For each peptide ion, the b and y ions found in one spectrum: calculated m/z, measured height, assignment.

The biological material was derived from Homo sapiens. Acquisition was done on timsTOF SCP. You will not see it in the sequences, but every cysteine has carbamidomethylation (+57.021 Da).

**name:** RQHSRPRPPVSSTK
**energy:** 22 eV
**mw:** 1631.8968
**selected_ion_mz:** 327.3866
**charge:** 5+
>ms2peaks
285.167   900 b2
333.183   1000 b5 2+
335.193   633 y3
422.225   667 y4
422.226   892 b3
459.760   792 b7 2+
508.286   658 b8 2+
562.830   617 y10 2+

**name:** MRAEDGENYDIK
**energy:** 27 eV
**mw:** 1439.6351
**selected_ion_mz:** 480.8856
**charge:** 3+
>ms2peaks
260.197   288 y2
288.149   154 b2
302.131   492 b5 2+
326.669   358 y5 2+
359.186   1000 b3
375.224   482 y3
488.229   622 b4
538.287   545 y4
603.255   896 b5
652.330   1000 y5
655.305   451 y11 2+
660.277   937 b6
781.373   161 y6
789.320   365 b7
838.394   271 y7
903.362   107 b8

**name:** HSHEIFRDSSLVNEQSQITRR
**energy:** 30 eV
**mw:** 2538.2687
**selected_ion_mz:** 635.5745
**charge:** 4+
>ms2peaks
225.098   583 b2
444.754   879 y7 2+
545.352   917 y4
566.297   758 y9 2+
615.831   1000 y10 2+
751.352   447 b6
759.405   386 y13 2+
816.919   826 y14 2+

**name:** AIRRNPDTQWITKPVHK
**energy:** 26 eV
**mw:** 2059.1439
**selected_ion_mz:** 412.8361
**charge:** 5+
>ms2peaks
284.172   510 y2
306.190   795 b5 2+
412.230   315 b7 2+
462.754   630 b8 2+
480.293   1000 y4
526.783   765 b9 2+
608.388   405 y5
619.823   345 b10 2+
709.436   375 y6
822.520   540 y7
823.453   415 b7

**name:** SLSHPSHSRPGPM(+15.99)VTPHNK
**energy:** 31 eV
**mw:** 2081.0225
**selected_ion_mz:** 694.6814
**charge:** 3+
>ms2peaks
425.214   463 b4
495.249   215 b9 2+
495.267   992 y4
609.299   74 b6
668.843   827 y12 2+
695.383   198 y6
829.415   1000 y15 2+
911.444   388 b17 2+
941.460   744 y17 2+
968.466   785 b18 2+
1093.546   636 y10

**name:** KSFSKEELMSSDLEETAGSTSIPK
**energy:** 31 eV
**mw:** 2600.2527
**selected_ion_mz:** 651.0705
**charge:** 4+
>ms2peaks
244.166   416 y2
357.250   317 y3
363.203   549 b3
431.237   272 y9 2+
444.282   248 y4
540.773   530 b9 2+
545.329   490 y5
632.361   530 y6
685.319   1000 b12 2+
689.383   544 y7
741.861   99 b13 2+
760.420   411 y8
806.382   564 b14 2+
861.468   282 y9
870.903   515 b15 2+
921.427   287 b16 2+
990.510   361 y10
1080.539   371 b9